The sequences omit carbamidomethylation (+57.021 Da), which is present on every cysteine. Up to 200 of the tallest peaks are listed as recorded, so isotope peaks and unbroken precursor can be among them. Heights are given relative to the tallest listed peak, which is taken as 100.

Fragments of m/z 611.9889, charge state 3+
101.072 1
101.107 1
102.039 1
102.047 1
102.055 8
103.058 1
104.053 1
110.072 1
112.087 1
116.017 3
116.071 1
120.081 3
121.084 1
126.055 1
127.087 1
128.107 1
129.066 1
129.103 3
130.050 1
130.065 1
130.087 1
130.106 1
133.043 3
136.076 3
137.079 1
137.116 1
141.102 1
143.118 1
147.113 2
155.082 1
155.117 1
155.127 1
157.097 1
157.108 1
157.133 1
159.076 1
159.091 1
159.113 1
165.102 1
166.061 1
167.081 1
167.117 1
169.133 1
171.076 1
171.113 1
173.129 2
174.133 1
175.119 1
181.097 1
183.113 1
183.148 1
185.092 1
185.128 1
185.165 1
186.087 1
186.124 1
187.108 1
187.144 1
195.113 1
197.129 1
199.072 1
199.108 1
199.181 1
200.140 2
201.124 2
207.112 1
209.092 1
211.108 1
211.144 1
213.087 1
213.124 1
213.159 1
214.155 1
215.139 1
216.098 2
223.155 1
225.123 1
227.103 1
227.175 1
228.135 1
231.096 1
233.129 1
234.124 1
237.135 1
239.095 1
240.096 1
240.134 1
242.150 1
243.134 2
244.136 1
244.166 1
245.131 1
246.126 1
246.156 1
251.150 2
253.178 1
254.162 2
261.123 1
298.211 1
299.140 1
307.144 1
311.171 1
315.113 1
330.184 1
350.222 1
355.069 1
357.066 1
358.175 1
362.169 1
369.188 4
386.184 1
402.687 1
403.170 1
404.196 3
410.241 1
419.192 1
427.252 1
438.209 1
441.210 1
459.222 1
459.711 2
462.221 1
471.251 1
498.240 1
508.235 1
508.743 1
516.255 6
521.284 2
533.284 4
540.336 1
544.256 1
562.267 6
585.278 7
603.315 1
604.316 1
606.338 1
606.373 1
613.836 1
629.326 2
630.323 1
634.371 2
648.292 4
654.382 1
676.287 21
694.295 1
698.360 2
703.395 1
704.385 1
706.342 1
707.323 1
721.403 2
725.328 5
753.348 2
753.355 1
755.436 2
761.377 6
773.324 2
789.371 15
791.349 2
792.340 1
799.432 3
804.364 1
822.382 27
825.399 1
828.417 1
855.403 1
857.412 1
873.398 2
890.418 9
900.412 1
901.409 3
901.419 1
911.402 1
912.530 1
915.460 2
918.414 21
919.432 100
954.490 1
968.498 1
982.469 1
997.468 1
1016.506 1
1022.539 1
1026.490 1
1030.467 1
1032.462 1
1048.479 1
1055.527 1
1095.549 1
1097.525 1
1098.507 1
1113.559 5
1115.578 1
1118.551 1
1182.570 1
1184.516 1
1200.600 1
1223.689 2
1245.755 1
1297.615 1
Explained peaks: 102.055 Imm-E, 103.058 Imm-E isotope, 110.072 Imm-H, 133.043 Imm-C(cam), 167.117 y_1-H2O, 185.128 y_1, 223.155 a_2, 251.150 b_2, 298.211 y_2, 350.222 b_3, 427.252 y_3, 521.284 b_5, 540.336 y_4, 606.373 a_6, 634.371 b_6, 654.382 y_5, 703.395 b_7-H2O, 721.403 b_7, 755.436 y_6, 915.460 y_7, 1016.506 y_8, 1095.549 y_9-H2O, 1113.559 y_9, 1182.570 y_10-H2O, 1200.600 y_10
Ranked matches:
1) LHVGNISPTCTNLELR(+10)	90%
Mods: a heavy SILAC label on R16
Chemical formula: C71[13C]6H130N20[15N]4O25S
Calculated monoisotopic mass: 1832.9442 Da
Intensity explained: 10%
Backbone bonds with an ion: 13 of 15
Protein's organism: Gallus gallus
Observed mass: 1832.945 Da
Residues whose order the peaks leave open: L1-H2, G4-N5

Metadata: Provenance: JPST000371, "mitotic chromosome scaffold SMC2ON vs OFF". Organism of origin: Gallus gallus. Sample details: material: mitotic chromosome scaffold; silac mix: SMC2 on versus SMC2 off. Digestion enzyme: trypsin. The instrument used was LTQ Orbitrap Velos.